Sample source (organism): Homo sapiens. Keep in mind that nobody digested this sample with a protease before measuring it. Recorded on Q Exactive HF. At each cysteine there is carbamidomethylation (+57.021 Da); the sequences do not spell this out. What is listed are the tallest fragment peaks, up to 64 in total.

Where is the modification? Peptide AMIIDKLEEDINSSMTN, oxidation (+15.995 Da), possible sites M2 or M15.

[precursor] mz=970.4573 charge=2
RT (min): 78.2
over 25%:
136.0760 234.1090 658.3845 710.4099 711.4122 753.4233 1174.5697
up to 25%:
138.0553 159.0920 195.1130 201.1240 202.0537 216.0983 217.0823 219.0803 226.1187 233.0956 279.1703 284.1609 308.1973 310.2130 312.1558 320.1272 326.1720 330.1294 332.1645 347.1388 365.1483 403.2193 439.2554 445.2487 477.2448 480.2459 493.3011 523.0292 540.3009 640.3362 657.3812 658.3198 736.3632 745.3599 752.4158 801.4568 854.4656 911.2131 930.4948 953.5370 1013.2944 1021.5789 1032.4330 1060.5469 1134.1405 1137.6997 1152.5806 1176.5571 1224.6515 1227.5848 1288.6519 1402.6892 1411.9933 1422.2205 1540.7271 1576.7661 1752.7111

Ion(s) b2 at 219.0803, b3 at 332.1645 and b10 at 1174.5697: match for M2, no match for M15. Site: M2. Peptide: AM[+15.9949]IIDKLEEDINSSMTN.

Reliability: secure, 99%
Interpreted peaks:
y2-H2O 216.0983
y2-NH3 217.0823
b2 219.0803
y2 234.1090
internal SMT 320.1272
b3 332.1645
y3-H2O 347.1388
y3 365.1483
b4 445.2487
b7 801.4568
b8 930.4948
b10 1174.5697